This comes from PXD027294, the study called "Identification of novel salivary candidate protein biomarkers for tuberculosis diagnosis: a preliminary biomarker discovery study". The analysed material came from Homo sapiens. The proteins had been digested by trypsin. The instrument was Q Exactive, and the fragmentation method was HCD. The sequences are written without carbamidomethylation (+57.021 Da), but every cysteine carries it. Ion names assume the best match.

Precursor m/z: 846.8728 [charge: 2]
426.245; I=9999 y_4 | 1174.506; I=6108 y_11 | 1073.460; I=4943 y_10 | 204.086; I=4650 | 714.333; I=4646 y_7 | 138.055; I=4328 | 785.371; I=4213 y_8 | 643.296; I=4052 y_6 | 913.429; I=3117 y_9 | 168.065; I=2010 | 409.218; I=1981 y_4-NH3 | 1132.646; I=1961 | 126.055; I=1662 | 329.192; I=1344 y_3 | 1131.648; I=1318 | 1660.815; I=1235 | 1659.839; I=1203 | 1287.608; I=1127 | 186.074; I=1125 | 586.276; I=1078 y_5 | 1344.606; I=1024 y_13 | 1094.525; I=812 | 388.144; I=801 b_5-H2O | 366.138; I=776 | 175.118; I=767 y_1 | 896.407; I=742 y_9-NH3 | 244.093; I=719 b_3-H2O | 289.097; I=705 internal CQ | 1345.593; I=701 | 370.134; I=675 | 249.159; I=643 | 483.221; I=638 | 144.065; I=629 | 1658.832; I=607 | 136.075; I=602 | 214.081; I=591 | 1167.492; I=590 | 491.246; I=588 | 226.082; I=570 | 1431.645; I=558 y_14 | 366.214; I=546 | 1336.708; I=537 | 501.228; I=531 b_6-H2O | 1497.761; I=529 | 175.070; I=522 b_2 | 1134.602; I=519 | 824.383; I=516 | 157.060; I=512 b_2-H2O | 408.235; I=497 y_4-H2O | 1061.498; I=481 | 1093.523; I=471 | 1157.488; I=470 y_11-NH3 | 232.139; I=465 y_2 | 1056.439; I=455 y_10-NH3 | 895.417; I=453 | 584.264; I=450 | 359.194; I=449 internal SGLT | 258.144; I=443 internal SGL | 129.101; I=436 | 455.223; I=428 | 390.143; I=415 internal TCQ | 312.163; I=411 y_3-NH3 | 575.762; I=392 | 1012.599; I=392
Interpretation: SSSSGLTCQAAGCPPGR
Reliability: 0.99
Mods: only the fixed ones | Formula: C65H109N23O26S2 | Theoretical neutral mass: 1691.7356 Da | Matched intensity: 60% | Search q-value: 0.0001 | Protein: IgGFc-binding protein (FCGBP, Q9Y6R7) | Protein positions: 5201-5217 | Taxon: Homo sapiens | Measured neutral mass: 1691.731 Da